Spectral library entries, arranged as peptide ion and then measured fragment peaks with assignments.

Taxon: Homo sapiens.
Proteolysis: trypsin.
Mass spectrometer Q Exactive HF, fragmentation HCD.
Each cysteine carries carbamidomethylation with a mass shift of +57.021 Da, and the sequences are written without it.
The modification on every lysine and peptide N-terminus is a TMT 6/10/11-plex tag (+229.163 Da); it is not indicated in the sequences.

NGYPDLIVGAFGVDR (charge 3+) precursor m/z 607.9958
"110.072","5";"112.087","4" "Imm-R-NH3";"115.087","3";"116.071","4";"120.081","34" "Imm-F";"136.076","19" "Imm-Y";
"143.118","2";"157.097","12" "int VG";"157.108","2" "y1-H2O";"157.133","3";"158.056","2";"158.092","7" "y1-NH3";
"159.092","8";"173.150","2";"175.119","37" "y1";"183.113","4";"185.092","3" "int PD-CO";"185.127","7";
"185.165","3";"191.118","2";"192.102","3";"197.128","8";"199.108","2";"199.180","3";
"201.123","2";"203.102","2";"205.097","3" "int FG";"212.103","4";"213.087","17" "int PD";"225.043","4";
"226.118","3";"228.134","3" "int VGA";"230.113","3";"230.170","17" "intact tag";"230.176","10";"231.098","4";
"231.113","2";"254.149","3";"255.109","2";"270.181","3" "int IVG";"272.124","2" "int GVD";"272.160","2";
"273.119","10" "y2-NH3";"276.134","4" "int GAF";"290.145","7" "y2";"298.211","6";"304.366","2";"326.171","3" "int PDL";
"333.156","7" "int GAFG";"344.212","6" "b1";"372.188","2" "y3-NH3";"376.275","14";"384.296","6";"400.276","2";
"401.234","16" "b2";"402.218","9";"404.230","3";"416.224","3";"416.272","3";"429.210","4" "y4-NH3";
"441.318","4";"446.235","11" "y4";"467.260","2" "y9++";"473.328","6";"489.359","4";"516.298","2";
"524.246","3";"529.309","2";"529.356","3";"536.303","16" "a3";"557.356","3";"563.295","2";
"564.298","43" "b3";"565.282","4";"576.278","2" "y5-NH3";"593.304","10" "y5";"604.381","4";"620.361","2";
"623.315","4";"627.330","4";"664.340","6" "y6";"701.405","22";"704.337","2" "y7-NH3";"719.409","4";
"721.362","39" "y7";"725.445","2";"752.358","2";"759.350","3" "b5-NH3";"775.374","5";"775.419","4";
"776.378","100" "b5";"800.472","4";"820.431","25" "y8";"833.493","2";"853.406","4";"857.495","12";
"861.466","5" "a6";"889.462","30" "b6";"933.514","4" "y9";"1002.546","5" "b7"
P(correct): 99%

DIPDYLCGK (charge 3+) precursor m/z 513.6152
"110.072","3";"115.087","1";"116.017","4";"119.049","6";"120.081","7";"121.029","1";
"133.043","11" "Imm-C(cam)";"136.039","1";"136.076","67" "Imm-Y";"149.060","3";"159.092","1";"167.104","2";
"167.587","1";"173.038","2";"173.150","2";"175.119","2";"176.160","1";"176.166","2";
"185.127","6";"186.153","2";"188.160","2";"191.048","1";"199.071","1";"201.033","1";
"201.123","1";"209.090","1";"212.103","2";"213.087","5" "int PD";"217.152","2" "y2++";"219.043","1";
"230.170","34" "intact tag";"230.176","13";"231.113","1";"247.197","1";"248.181","2";"249.160","1";
"273.212","4";"288.162","2";"297.167","2" "y3++";"304.367","2";"310.103","1";"315.265","2";
"330.145","4";"330.167","2";"343.262","4";"344.194","2";"345.197","44" "b1";"373.151","1";
"376.150","1" "int PDY";"376.276","20" "y1";"384.297","10";"400.276","2";"414.298","4";"430.286","18" "a2";
"433.297","47" "y2";"455.751","2";"456.338","1";"457.278","2";"458.281","42" "b2";"463.753","1";
"469.276","1";"471.319","3";"477.271","1";"481.349","1";"485.365","1";"489.358","1";
"495.327","3";"497.381","3";"506.260","5";"511.344","1";"526.319","1";"539.339","1";
"544.409","1";"555.334","2" "b3";"567.345","1";"572.361","2";"575.318","1" "y3-H2O";"576.301","2" "y3-NH3";
"585.362","3";"592.326","2";"593.328","48" "y3";"593.357","1";"598.376","3";"619.343","2";
"626.371","1";"642.409","3";"669.357","3";"670.361","100" "b4";"678.963","2";"686.409","2";
"706.412","4" "y4";"713.455","1";"714.405","3";"805.429","10" "a5";"833.424","17" "b5"
P(correct): 99%

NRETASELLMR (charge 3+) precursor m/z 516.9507
"110.072","15";"112.087","17" "Imm-R-NH3";"115.087","11";"116.071","15";"145.097","3";"157.061","3";
"157.108","5" "y1-H2O";"158.092","30" "y1-NH3";"169.133","7";"174.070","15";"175.119","100" "y1";"185.127","4";
"189.087","5" "int SE-CO";"199.071","4" "int SE-H2O";"199.180","5" "int LL-CO";"215.139","4" "int EL-CO";"217.082","15" "int SE";"217.137","9" "int LM-CO";
"221.136","6";"227.175","5" "int LL";"230.170","25" "intact tag";"230.176","6";"236.663","7";"243.134","5" "int EL";
"245.132","5" "int LM";"247.197","4";"250.661","15" "b2++";"270.108","4" "int ASE-H2O";"285.166","3";"288.119","4" "int ASE";
"289.133","26" "y2-NH3";"301.184","15";"306.159","16" "y2";"306.668","4" "b3-NH3++";"315.182","4" "b3++";"316.218","4" "a1";
"327.176","4";"330.166","13" "int SEL";"343.195","3";"344.213","16" "b1";"351.708","9";"361.239","15";
"365.706","4" "b4++";"376.276","6";"387.227","7";"402.217","9" "y3-NH3";"419.243","24" "y3";"430.743","10";
"435.735","4" "b6-H2O++";"444.740","18" "b6++";"455.292","8";"458.292","7";"473.252","4";"483.287","27" "b2-NH3";
"486.259","6";"487.249","5";"495.264","52";"500.256","9" "b7-H2O++";"502.275","5";"509.262","96" "b7++";
"510.946","3" "parent-H2O+++";"515.301","3" "y4-NH3";"532.327","36" "y4";"533.277","9";"551.806","14";"565.804","28" "b8++";
"584.335","10";"608.347","3";"612.330","30" "b3-NH3";"622.345","6" "b9++";"643.359","6" "y5-H2O";"646.361","11";
"661.370","16" "y5";"669.352","7";"685.383","6";"695.367","10";"695.859","6";"696.358","12";
"713.377","16" "b4-NH3";"748.402","36" "y6";"759.445","6";"784.414","9" "b5-NH3";"819.439","22" "y7";"853.436","5";
"860.390","5";"862.398","3";"871.446","6" "b6-NH3";"875.502","5";"878.506","6";"888.473","4" "b6";
"920.487","17" "y8";"973.477","4";"989.521","13" "a7";"1000.489","7" "b7-NH3";"1017.516","34" "b7";"1031.518","4" "y9-H2O";
"1049.529","8" "y9";"1102.606","5" "a8";"1130.601","9" "b8";"1215.689","4"
P(correct): 99%

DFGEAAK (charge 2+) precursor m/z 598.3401
"110.072","21";"112.087","3";"115.087","5";"116.071","3";"120.081","9" "Imm-F";"136.076","10";
"141.102","2";"158.092","5";"159.092","4";"159.139","3";"173.150","10";"175.119","23";
"175.156","5";"176.160","8";"176.166","5";"185.127","6";"186.153","12";"187.071","3";
"188.159","13";"188.166","4";"197.128","3";"208.280","2";"208.286","17";"210.087","3";
"218.150","3";"219.147","2";"221.160","2";"227.142","2";"229.167","3";"229.173","2";
"230.170","100" "intact tag";"230.176","26";"247.196","5";"248.181","10";"258.108","4" "int GEA";"268.165","3";
"273.212","26";"297.201","4";"303.229","3";"304.369","2";"305.168","2";"306.159","5";
"326.684","2";"331.217","5";"334.139","4" "int FGE";"345.185","3";"345.197","71" "b1";"376.275","39" "y1";
"384.296","7";"400.275","3";"432.272","2";"447.312","16" "y2";"453.275","2";"455.333","5";
"460.266","12";"464.271","17" "a2";"467.224","5";"481.272","4";"482.329","2";"485.343","3";
"492.265","14" "b2";"494.281","3";"503.309","2";"507.338","2";"518.350","20" "y3";"519.797","3";
"531.303","5";"549.287","15" "b3";"562.355","4";"572.375","2";"589.334","4" "parent-H2O++";"634.288","2";
"647.392","7" "y4";"650.334","24" "a4";"665.469","9";"672.382","3";"678.329","49" "b4";"696.367","2";
"704.413","14" "y5";"711.442","3";"721.371","9" "a5";"727.464","3";"736.507","3";"749.365","26" "b5";
"792.408","4" "a6";"820.403","14" "b6";"838.413","9";"851.439","3";"851.482","26" "y6";"909.386","3";
"966.508","9";"1019.540","2";"1020.529","3";"1023.534","5";"1037.547","18";"1037.634","6";
"1038.545","26";"1040.554","15";"1041.496","3";"1041.553","25"
P(correct): 99%

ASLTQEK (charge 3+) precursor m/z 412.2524
"110.072","6";"119.082","3";"120.081","1";"136.076","2";"152.107","2";"157.126","1";
"158.093","1";"167.082","2";"173.150","2";"175.119","5";"175.156","1";"176.160","2";
"185.127","2";"186.153","1";"188.160","3";"194.131","10";"195.077","5";"212.103","3" "int TQ-H2O";
"213.087","3";"229.167","2";"230.114","2" "int TQ";"230.170","46" "intact tag";"230.177","6";"240.098","1" "int QE-H2O";
"241.082","3";"244.158","3" "y2-H2O++";"247.197","1";"248.181","3";"253.082","1";"258.109","1" "int QE";
"272.172","4";"273.212","10" "a1";"278.686","2";"288.203","2";"292.684","2";"299.674","2";
"300.204","1";"301.197","4";"301.207","27" "b1";"306.156","2";"308.187","5" "y3-H2O++";"313.244","2";
"315.641","2";"319.671","3";"328.676","4";"330.140","1";"331.218","1";"331.254","2";
"358.229","3";"359.213","2";"359.250","2" "y1-NH3";"360.244","20" "a2";"367.237","1";"370.229","11" "b2-H2O";
"375.272","2";"376.276","55" "y1";"384.297","1";"386.261","1";"387.236","3";"387.254","1";
"388.239","100" "b2";"403.788","2";"405.266","2";"433.297","2";"435.762","2";"443.318","1";
"455.318","3";"471.313","2";"473.329","25" "a3";"475.345","2";"483.313","6" "b3-H2O";"487.308","13" "y2-H2O";
"501.324","35" "b3";"504.315","1";"505.319","32" "y2";"521.740","1";"558.345","4";"574.377","3" "a4";
"575.372","1";"584.361","17" "b4-H2O";"598.340","3";"601.389","1";"602.371","6" "b4";"615.369","1" "y3-H2O";
"616.351","19" "y3-NH3";"619.398","2";"633.377","6" "y3";"673.371","1";"730.432","1" "b5"
P(correct): 99%